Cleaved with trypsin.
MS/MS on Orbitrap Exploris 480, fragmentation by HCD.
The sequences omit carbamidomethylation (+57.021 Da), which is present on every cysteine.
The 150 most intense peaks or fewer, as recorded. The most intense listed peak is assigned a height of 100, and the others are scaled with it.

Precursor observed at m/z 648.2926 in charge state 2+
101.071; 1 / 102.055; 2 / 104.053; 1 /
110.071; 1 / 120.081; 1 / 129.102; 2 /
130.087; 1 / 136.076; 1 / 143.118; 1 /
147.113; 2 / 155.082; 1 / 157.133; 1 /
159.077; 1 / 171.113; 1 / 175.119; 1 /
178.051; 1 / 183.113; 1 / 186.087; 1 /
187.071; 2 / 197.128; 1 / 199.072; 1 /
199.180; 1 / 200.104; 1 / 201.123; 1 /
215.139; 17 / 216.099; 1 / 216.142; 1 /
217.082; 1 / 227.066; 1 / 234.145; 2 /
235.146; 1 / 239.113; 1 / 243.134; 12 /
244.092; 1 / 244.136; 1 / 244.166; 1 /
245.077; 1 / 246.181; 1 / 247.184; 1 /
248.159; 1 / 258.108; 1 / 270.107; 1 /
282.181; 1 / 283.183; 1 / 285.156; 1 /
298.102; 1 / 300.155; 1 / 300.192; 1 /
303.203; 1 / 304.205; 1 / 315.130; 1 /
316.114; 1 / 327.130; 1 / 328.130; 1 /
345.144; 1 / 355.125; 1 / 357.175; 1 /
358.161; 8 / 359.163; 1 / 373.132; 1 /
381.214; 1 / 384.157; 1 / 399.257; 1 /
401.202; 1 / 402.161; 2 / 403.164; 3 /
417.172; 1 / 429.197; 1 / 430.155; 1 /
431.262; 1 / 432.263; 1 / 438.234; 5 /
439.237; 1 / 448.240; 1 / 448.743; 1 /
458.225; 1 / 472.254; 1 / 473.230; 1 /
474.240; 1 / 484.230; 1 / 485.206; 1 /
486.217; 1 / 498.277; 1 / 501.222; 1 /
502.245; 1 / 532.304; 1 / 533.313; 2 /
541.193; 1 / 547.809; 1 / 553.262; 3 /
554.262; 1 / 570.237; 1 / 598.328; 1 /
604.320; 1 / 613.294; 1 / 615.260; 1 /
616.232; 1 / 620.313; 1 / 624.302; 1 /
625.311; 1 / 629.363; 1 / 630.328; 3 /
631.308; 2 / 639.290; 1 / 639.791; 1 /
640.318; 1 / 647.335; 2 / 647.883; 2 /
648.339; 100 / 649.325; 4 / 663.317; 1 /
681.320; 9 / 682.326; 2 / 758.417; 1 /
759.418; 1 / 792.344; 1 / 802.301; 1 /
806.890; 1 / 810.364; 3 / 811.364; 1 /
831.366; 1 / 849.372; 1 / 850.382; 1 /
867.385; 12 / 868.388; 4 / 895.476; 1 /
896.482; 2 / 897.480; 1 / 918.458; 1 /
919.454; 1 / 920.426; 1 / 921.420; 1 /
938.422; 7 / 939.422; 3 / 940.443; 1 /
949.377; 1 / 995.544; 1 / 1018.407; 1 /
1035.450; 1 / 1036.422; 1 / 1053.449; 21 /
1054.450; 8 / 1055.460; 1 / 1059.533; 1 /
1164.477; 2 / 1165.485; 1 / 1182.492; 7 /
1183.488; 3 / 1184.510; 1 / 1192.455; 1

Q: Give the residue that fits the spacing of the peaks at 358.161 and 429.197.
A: Delta = 71.036; match: alanine (A) (residue mass 71.037).

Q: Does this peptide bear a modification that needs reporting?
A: None to report.

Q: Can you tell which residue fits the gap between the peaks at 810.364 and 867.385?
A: The spacing of 57.021 matches glycine (G), whose residue mass is 57.021.

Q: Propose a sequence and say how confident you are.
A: {"IEDAGEGADGFSK": "confident"}

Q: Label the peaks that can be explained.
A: 147.113 (y1), 234.145 (y2), 381.214 (y3), 438.234 (y4), 553.262 (y5), 624.302 (y6), 681.320 (y7), 810.364 (y8), 867.385 (y9), 938.422 (y10), 1053.449 (y11), 1182.492 (y12), 243.134 (b2), 358.161 (b3), 429.197 (b4), 486.217 (b5), 615.260 (b6), 129.102 (y1-H2O), 130.087 (y1-NH3), 663.317 (y7-H2O), 849.372 (y9-H2O), 1036.422 (y11-NH3), 1164.477 (y12-H2O), 215.139 (a2), 401.202 (a4), 458.225 (a5), 639.290 (p-H2O++), 159.077 (int DA-CO), 187.071 (int DA), 217.082 (int ED-CO), 227.066 (int ED-H2O), 244.092 (int DAG), 245.077 (int ED), 258.108 (int AGE), 298.102 (int EDA-H2O), 315.130 (int AGEG), 316.114 (int EDA), 102.055 (immonium E), 120.081 (immonium F), 216.142 (a2 M+1), 235.146 (y2 M+1), 244.136 (b2 M+1), 359.163 (b3 M+1), 439.237 (y4 M+1), 554.262 (y5 M+1), 625.311 (y6 M+1), 639.791 (p-H2O++ M+1), 682.326 (y7 M+1), 811.364 (y8 M+1), 850.382 (y9-H2O M+1), 868.388 (y9 M+1), 939.422 (y10 M+1), 1054.450 (y11 M+1), 1055.460 (y11 M+2), 1165.485 (y12-H2O M+1), 1183.488 (y12 M+1)